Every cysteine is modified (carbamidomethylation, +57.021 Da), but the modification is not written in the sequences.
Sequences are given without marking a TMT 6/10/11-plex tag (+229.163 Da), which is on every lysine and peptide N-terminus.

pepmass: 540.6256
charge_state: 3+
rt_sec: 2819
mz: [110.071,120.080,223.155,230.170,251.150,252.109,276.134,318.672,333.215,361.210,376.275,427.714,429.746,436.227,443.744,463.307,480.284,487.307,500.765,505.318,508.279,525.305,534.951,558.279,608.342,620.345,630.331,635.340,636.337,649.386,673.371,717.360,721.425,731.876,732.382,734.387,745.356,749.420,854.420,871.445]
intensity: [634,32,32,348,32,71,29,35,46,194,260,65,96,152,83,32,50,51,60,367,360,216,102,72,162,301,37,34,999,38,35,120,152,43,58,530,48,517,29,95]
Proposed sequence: MFQLHNDEK
Match confidence: very strong, 99%
Calculated mass: 1618.8543 Da
Precursor mass error: +0.4 ppm
Intensity explained: 90%
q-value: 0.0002
Species: Mus musculus
Residues whose order the peaks leave open: none
Fragment annotation:
immonium H 110.07
immonium F 120.08
internal LH-CO 223.16
cleaved tag 230.17
internal LH 251.15
internal HN 252.11
internal FQ 276.13
a1 333.22
b1 361.21
y1 376.28
y5-NH3^2+ 427.71
y5^2+ 436.23
b5^2+ 443.74
a2 480.28
y2-H2O 487.31
b6^2+ 500.77
y2 505.32
b2 508.28
prec-NH3^3+ 534.95
b7^2+ 558.28
a3 608.34
y3 620.35
y8^2+ 630.33
b3 636.34
y4-NH3 717.36
a4 721.43
y4 734.39
b4 749.42
y5-NH3 854.42
y5 871.45

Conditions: Organisms in this study: Homo sapiens and Mus musculus. The protease here was trypsin. Fragment ions were generated by HCD.